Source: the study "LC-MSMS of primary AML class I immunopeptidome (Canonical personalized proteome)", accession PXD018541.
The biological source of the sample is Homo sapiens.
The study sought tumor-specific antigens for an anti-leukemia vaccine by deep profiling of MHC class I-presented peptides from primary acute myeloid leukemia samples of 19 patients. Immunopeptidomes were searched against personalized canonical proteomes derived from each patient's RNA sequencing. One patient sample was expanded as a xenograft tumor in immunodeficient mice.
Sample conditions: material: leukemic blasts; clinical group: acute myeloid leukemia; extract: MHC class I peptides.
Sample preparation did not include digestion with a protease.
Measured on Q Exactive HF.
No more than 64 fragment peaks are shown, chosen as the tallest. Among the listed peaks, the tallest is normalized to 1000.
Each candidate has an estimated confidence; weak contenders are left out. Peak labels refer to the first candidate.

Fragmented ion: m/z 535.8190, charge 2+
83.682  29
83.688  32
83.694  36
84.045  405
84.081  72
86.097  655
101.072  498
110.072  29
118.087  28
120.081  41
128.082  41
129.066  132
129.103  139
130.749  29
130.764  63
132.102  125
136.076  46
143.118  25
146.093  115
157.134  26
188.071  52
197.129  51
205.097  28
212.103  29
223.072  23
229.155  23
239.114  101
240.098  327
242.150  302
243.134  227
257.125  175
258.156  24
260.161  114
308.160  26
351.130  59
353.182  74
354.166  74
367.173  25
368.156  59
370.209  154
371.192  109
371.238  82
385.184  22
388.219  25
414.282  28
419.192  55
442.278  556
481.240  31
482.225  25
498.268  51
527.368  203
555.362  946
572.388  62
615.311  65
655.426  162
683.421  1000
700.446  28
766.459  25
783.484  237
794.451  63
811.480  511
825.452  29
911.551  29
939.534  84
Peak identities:
- 132.10: y1 +L
- 260.16: y2 +Q
- 388.22: y3 +Q
- 258.16: b2 +RT
- 371.24: b3 +L
- 442.28: b4 +A
- 555.36: b5 +L
- 683.42: b6 +Q
- 811.48: b7 +Q
- 939.53: b8 +Q
- 242.15: y2-18
- 243.13: y2-17
- 370.21: y3-18
- 371.19: y3-17
- 498.27: y4-18
- 794.45: b7-17
- 414.28: a4
- 527.37: a5
- 655.43: a6
- 783.48: a7
- 257.13: QQ internal
- 385.18: QQQ internal
- 84.05: imm. Q-17
- 86.10: imm. L/I
- 101.07: imm. Q
Putative peptide: RTLALQQQL (0.99)
Modifications: none
Matched intensity: 76%
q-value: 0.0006
Protein's organism: Homo sapiens